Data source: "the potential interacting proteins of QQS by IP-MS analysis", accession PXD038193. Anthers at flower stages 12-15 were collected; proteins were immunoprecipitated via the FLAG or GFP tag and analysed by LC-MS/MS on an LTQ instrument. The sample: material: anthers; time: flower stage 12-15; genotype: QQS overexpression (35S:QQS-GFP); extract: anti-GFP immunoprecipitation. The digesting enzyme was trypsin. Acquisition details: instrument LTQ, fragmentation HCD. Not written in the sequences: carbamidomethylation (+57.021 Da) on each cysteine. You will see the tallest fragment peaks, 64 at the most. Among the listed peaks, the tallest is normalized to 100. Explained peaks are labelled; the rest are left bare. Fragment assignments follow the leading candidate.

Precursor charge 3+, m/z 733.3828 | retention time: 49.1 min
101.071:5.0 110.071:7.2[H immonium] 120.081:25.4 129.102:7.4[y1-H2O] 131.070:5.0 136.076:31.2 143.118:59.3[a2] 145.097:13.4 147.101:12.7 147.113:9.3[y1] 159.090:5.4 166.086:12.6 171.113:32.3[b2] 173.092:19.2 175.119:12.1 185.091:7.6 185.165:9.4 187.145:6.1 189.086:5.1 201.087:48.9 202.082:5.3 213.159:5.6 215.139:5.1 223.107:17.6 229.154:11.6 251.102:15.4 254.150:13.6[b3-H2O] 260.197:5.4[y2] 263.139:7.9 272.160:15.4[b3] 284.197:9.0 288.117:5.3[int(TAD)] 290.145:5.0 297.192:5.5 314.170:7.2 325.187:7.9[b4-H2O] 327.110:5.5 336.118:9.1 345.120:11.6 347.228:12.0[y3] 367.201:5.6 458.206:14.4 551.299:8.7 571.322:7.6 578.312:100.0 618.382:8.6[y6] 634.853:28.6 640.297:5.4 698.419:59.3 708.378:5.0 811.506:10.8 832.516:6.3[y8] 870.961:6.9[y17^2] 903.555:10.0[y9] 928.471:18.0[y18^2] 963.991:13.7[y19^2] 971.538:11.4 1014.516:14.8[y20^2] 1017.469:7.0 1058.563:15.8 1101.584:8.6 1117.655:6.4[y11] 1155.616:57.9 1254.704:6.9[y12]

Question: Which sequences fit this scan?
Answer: GLTADENTAAHDVATLGTISLK (confidence 99%)

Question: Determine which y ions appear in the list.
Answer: y1, y2, y3, y6, y8, y9, y11, y12, y17, y18, y19 and y20.

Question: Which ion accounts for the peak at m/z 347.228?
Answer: Assignment for m/z 347.228: y3, i.e. the last 3 residues (SLK), charge 1+.

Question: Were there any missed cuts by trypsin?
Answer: Count: 0.

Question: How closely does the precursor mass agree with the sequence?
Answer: Compared with the calculated m/z (733.3815), the error amounts to +1.8 ppm.